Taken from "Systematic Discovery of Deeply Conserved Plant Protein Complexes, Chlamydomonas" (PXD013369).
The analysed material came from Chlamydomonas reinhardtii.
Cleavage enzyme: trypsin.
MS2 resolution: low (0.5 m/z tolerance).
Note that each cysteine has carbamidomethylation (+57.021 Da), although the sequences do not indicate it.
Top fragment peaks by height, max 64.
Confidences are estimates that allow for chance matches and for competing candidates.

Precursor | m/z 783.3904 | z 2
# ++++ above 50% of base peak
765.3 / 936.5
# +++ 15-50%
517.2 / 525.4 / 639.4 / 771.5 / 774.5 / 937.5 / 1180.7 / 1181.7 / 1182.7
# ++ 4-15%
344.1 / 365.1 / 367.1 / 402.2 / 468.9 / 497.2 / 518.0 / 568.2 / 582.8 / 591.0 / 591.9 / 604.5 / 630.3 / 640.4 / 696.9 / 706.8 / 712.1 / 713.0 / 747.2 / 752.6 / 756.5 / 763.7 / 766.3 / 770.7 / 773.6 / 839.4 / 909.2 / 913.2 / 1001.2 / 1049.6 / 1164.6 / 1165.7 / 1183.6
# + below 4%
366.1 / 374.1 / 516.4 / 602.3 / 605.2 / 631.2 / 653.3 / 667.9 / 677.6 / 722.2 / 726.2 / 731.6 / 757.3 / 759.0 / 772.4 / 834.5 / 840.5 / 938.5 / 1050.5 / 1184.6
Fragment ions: 374.1 a3; 402.2 b3; 468.9 y9^2+; 497.2 y4; 517.2 b4; 518.0 b4 iso1; 525.4 y10^2+; 568.2 y5; 582.8 y11^2+; 602.3 a5; 630.3 b5; 631.2 b5 iso1; 639.4 y6; 640.4 y6 iso1; 774.5 p-H2O^2+; 839.4 y8; 840.5 y8 iso1; 936.5 y9; 937.5 y9 iso1; 1049.6 y10; 1050.5 y10 iso1; 1164.6 y11; 1165.7 y11 iso1
Best match: [+42.0106]-MDIDLPSLAAGQHR [98%]
Mods: acetylation on the N-terminus | Elemental formula: C66H108N20O22S | Calculated mass: 1564.7668 Da | Mass error: -0.3 ppm | Bond coverage: 7 of 13 | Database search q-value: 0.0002